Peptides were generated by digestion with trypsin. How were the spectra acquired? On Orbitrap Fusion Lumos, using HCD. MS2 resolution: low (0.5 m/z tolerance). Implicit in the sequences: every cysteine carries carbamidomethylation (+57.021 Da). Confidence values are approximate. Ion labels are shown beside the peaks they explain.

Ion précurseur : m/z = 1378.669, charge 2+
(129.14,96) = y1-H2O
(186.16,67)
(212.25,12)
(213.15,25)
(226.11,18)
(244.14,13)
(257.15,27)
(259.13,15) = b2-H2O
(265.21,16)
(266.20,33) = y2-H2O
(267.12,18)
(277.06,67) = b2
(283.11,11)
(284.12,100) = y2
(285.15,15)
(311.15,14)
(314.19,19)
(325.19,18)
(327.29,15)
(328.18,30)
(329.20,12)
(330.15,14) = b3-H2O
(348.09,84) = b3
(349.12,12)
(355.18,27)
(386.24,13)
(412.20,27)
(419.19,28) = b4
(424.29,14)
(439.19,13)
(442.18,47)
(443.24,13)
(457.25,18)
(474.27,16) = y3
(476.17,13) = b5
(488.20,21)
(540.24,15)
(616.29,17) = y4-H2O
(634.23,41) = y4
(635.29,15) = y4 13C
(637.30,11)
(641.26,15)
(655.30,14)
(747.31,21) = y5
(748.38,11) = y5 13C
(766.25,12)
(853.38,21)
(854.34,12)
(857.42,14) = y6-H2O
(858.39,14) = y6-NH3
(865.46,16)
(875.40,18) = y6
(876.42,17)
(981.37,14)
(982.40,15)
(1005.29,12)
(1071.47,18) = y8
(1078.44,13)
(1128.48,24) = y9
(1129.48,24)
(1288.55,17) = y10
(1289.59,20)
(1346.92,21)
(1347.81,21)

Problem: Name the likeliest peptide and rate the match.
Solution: M[Oxidation]EAAGKPTDKPNLVCGPVQICW[Trp->Kynurenin]HK [highly likely]

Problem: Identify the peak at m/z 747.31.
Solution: The signal at m/z 747.31 is annotated y5: the last 5 residues (ICWHK), charge 1+.